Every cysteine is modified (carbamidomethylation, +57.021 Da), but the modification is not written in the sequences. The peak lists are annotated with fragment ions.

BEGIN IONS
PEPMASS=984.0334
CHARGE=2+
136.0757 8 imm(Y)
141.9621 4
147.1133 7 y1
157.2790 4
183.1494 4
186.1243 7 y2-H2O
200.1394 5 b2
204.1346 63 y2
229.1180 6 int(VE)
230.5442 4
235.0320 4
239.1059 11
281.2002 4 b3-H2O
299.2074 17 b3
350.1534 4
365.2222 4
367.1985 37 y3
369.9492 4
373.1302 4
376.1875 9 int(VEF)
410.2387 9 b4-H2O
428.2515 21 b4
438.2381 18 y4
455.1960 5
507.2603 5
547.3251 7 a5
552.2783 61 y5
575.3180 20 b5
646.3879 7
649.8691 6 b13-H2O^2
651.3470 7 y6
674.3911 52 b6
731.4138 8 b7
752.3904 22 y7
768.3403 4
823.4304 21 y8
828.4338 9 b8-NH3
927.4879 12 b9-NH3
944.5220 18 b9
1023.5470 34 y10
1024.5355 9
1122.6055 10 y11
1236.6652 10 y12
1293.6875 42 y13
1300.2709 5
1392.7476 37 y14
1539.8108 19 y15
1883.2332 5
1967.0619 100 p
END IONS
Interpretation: KAVEFVGNVSLATVNAYGK (prob. 99%)
Modified residues: none
Chemical formula: C89H143N23O27
Mass error: -0.1 ppm
Explained intensity: 89%
Bond coverage: 16 of 18
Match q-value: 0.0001

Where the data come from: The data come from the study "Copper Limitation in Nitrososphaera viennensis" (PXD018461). The sample is from Nitrososphaera viennensis EN76. The sample: strain: EN76; material: cells; treatment: copper limitation (TETA chelator); time: 13 days; extract: TRIzol protein extract. The enzyme used for digestion was trypsin. The measurements were made on Q Exactive Plus. These are deconvoluted peaks, so an ion of higher charge, the precursor included, can appear at its 1+ m/z.